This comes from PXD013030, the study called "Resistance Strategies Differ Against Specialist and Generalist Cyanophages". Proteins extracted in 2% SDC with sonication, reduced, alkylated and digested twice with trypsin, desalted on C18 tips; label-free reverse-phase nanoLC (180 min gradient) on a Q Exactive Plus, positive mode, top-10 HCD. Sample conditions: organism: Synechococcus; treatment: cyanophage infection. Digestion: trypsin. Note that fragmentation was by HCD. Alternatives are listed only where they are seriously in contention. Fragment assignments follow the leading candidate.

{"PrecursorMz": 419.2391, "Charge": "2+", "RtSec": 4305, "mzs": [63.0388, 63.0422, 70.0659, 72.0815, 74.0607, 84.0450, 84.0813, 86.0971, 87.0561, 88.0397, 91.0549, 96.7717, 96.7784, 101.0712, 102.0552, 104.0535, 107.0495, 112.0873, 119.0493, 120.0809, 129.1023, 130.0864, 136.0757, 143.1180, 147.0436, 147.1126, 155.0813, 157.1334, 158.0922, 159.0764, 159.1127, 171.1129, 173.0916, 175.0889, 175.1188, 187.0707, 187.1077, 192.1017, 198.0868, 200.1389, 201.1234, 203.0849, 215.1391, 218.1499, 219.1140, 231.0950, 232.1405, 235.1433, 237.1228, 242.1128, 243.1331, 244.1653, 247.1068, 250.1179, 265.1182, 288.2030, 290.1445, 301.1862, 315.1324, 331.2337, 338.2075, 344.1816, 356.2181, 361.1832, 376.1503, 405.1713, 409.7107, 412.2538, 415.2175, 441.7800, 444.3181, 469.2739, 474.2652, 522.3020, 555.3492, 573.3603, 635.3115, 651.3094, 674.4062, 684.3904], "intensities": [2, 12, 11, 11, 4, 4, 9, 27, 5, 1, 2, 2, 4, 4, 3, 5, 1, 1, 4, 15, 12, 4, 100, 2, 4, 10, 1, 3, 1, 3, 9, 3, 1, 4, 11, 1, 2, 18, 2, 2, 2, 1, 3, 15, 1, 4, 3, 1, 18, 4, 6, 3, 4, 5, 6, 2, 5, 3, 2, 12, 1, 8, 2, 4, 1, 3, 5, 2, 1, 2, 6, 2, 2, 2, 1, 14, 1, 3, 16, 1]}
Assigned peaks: 147.11: y1 +K, 218.15: y2 +A, 331.23: y3 +I, 444.32: y4 +I, 573.36: y5 +E, 674.41: y6 +T, 265.12: b2 +YT, 129.10: y1-H2O, 130.09: y1-NH3, 200.14: y2-H2O, 201.12: y2-NH3, 555.35: y5-H2O, 247.11: b2-H2O, 376.15: b3-H2O, 237.12: a2, 215.14: EI-CO internal, 231.10: TE internal, 243.13: EI internal, 338.21: EII-H2O internal, 344.18: TEI internal, 356.22: EII internal, 74.06: immonium T, 84.05: immonium E-H2O, 84.08: immonium K-NH3, 86.10: immonium L/I, 102.06: immonium E, 136.08: immonium Y
Assignment: YTEIIAK, 99%
Modifications: none | Calculated mass: 836.4644 Da | Cleavages seen: 6 of 6 | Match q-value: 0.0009 | Measured neutral mass: 836.464 Da | Residues the ladder does not order: none